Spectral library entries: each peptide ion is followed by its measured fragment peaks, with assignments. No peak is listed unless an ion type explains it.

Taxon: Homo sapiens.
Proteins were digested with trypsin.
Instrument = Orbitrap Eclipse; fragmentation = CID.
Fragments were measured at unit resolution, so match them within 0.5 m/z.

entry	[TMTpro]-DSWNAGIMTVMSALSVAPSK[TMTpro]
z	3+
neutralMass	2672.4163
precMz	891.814
peak(1020.3, 100)(b17++) peak(975.8, 97)(b16-H2O++) peak(635.4, 88)(y3+) peak(706.5, 58)(y4+) peak(826.1, 39)(b13-H2O++) peak(681.5, 21)(b10-H2O++)
peak(636.4, 19)(y3+ isotope) peak(926.2, 17)(b15-H2O++) peak(935.2, 14)(b15++) peak(756.1, 14)(b11++) peak(707.5, 12)(y4+ isotope) peak(690.5, 9)(b10++)
peak(984.8, 8)(b16++) peak(835.1, 7)(b13++) peak(805.5, 7)(y5+) peak(790.6, 5)(b12-H2O++) peak(1048.5, 3)(b7+) peak(799.5, 3)(b12++)
peak(1379.7, 3)(b10+) peak(806.6, 3)(y5+ isotope) peak(451.3, 3)(y1+) peak(1005.7, 2)(y7+) peak(1049.6, 2)(b7+ isotope) peak(1380.7, 2)(b10+ isotope)
peak(1006.6, 1)(y7+ isotope)
Confidence: 0.99

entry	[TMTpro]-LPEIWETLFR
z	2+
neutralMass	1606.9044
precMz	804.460
peak(1190.6, 100)(y9+) peak(418.3, 41)(b1+) peak(1191.6, 35)(y9+ isotope) peak(757.5, 14)(b4+) peak(390.3, 11)(a1+) peak(536.3, 10)(y4+)
peak(964.5, 9)(y7+) peak(1072.6, 8)(b6+) peak(644.4, 8)(b3+) peak(851.3, 6)(y6+) peak(965.7, 6)(y7+ isotope) peak(943.6, 5)(b5+)
peak(305.2, 5)(y2-NH3+) peak(419.1, 5)(b1+ isotope) peak(1173.7, 4)(b7+)
Confidence: 0.99